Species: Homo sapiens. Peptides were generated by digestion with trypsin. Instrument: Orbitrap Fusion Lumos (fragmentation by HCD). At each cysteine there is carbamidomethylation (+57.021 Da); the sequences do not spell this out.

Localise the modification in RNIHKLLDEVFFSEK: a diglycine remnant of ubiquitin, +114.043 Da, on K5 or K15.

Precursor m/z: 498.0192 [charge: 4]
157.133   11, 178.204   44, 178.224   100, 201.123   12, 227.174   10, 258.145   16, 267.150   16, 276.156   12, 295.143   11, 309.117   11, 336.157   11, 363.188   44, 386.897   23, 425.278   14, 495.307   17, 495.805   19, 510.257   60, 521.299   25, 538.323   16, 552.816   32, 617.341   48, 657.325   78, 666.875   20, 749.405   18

The site is K5, that is, RNIHK[GG]LLDEVFFSEK. What is seen for y4 at 510.257, b9²⁺ at 617.341 and y5 at 657.325 fits K5 and does not fit K15.

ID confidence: very strong, 99%
Marked peaks: y5 (657.325) | y4 (510.257) | b9²⁺ (617.341) | y3 (363.188) | b8²⁺ (552.816) | b4 (521.299) | b10²⁺ (666.875) | b7²⁺+i (495.805) | b7²⁺ (495.307) | y2-H2O (258.145) | int FF-CO (267.150) | y2 (276.156) | int FF (295.143) | int LL (227.174)